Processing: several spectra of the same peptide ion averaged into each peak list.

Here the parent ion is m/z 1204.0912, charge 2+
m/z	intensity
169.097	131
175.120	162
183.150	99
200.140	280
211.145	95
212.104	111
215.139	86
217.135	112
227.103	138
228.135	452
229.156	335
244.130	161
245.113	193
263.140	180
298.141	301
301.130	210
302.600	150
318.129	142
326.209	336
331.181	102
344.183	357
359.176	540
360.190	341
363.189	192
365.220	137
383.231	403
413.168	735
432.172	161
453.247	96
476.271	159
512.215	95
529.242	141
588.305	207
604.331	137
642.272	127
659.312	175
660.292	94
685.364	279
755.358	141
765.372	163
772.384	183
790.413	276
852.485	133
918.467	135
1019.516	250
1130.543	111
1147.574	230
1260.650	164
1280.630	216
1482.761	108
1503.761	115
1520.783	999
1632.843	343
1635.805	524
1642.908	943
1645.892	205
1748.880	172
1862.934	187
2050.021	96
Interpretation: NLMWNIDPYLQTQWQLSEK (firm)
Calculated mass: 2406.1678 Da | Share of listed intensity explained: 43% | Cleavages seen: 13 of 18 | Source protein: Pyrroloquinoline quinone transporter (pqqU, P76115) | Protein positions: 392-410 | Species: Escherichia coli | Order not fixed by the main ion series: N1-L2, P8-L10, S17-K19
Fragment annotation: 200.14 a2 | 228.14 b2 | 301.13 internal-WN | 318.13 internal-MW | 331.18 a3 | 359.18 b3 | 363.19 y3 | 432.17 internal-MWN | 476.27 y4 | 529.24 internal-WNID | 604.33 y5 | 642.27 b5-NH3 | 755.36 b6-NH3 | 772.38 b6 | 790.41 y6 | 918.47 y7 | 1019.52 y8 | 1130.54 y9-NH3 | 1147.57 y9 | 1503.76 y12-NH3 | 1520.78 y12 | 1635.81 y13 | 1748.88 y14 | 1862.93 y15

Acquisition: The sample under study is from Escherichia coli. Spectra were acquired by HCD fragmentation.